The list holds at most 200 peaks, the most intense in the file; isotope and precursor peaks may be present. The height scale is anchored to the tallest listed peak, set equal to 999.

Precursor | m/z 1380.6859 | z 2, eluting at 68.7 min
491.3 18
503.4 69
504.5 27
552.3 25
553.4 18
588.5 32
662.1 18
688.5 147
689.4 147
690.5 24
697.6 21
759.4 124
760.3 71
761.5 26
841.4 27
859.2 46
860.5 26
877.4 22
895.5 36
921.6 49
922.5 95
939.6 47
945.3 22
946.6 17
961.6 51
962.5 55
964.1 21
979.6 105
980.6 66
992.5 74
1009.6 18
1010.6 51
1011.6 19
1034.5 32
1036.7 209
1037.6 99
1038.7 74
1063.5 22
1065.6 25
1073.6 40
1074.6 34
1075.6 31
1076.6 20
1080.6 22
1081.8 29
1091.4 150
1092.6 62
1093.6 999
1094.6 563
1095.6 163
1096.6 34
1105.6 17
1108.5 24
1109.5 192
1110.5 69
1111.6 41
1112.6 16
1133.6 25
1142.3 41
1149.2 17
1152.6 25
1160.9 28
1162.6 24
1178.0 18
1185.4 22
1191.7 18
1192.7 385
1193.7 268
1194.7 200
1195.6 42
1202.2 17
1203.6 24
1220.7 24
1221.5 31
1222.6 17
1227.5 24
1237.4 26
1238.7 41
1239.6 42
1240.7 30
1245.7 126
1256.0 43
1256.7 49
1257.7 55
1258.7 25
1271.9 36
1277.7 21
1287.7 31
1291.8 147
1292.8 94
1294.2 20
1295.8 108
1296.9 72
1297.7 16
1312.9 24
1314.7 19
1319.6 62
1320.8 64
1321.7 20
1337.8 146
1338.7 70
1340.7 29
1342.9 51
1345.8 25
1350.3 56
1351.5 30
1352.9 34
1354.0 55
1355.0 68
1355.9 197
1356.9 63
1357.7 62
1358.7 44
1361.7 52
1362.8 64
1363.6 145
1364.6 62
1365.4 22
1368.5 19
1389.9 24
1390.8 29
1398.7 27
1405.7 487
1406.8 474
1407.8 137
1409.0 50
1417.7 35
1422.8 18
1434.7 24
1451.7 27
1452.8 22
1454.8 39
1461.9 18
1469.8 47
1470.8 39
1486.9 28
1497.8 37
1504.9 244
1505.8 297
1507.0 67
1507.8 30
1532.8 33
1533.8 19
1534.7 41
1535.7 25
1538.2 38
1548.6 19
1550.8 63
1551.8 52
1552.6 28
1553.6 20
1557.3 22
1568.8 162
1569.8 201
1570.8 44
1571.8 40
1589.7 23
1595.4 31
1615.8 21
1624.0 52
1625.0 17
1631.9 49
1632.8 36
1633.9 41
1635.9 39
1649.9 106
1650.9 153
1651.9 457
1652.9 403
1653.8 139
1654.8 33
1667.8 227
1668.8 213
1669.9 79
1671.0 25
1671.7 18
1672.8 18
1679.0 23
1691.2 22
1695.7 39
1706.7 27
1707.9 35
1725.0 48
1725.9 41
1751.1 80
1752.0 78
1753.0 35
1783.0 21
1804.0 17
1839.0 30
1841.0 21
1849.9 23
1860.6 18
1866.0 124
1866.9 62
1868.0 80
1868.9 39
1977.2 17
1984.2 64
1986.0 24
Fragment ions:
  503.4 y5
  688.5 y7
  759.4 y8
  922.5 y9
  979.6 y10
  1036.7 y11
  1093.6 y12
  1192.7 y13
  1291.8 y14
  1405.7 y15
  1504.9 y16
  1651.9 y17
  1751.1 y18
  1866.0 y19
  1295.8 y26^2
  895.5 b9
  1010.6 b10
  1109.5 b11
  1256.7 b12
  1355.9 b13
  1469.8 b14
  1568.8 b15
  1667.8 b16
  1725.0 b17
  1839.0 b19
  961.6 y10-H2O
  962.5 y10-NH3
  1486.9 y16-H2O
  1633.9 y17-H2O
  992.5 b10-H2O
  1091.4 b11-H2O
  1238.7 b12-H2O
  1239.6 b12-NH3
  1337.8 b13-H2O
  1451.7 b14-H2O
  1550.8 b15-H2O
  1649.9 b16-H2O
  1650.9 b16-NH3
  1707.9 b17-NH3
  504.5 y5 isotope
  760.3 y8 isotope
  980.6 y10 isotope
  1011.6 b10 isotope
  1037.6 y11 isotope
  1094.6 y12 isotope
  1110.5 b11 isotope
  1193.7 y13 isotope
  1240.7 b12-NH3 isotope
  1292.8 y14 isotope
  1356.9 b13 isotope
  1406.8 y15 isotope
  1470.8 b14 isotope
  1652.9 y17 isotope
  1668.8 b16 isotope
  1725.9 b17 isotope
  1752.0 y18 isotope
  1866.9 y19 isotope
Sequence: AVTSTQGSYDVFVNVVGGGYAGQSGAIR
Estimated confidence: firm
Mods: none; Formula: C120H186N34O41; Intensity explained: 59%; Backbone bonds with an ion: 15 of 27; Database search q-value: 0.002; Protein: Small ribosomal subunit protein uS9 (rpsI, Q8E7E4); Position in protein: 53-80; Organism: Streptococcus agalactiae; Specificity: one end was not made by the enzyme; Stretches of unproven order: A1-V2, T3-Y9, G22-Q23, S24-R28

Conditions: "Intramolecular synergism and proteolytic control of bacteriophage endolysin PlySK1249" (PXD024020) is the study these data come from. Organisms in this study: Streptococcus agalactiae FSL S3-026 and Streptococcus dysgalactiae subsp. equisimilis SK1249. The proteins were cleaved with trypsin. Fragments were measured at unit resolution, so match them within 0.5 m/z.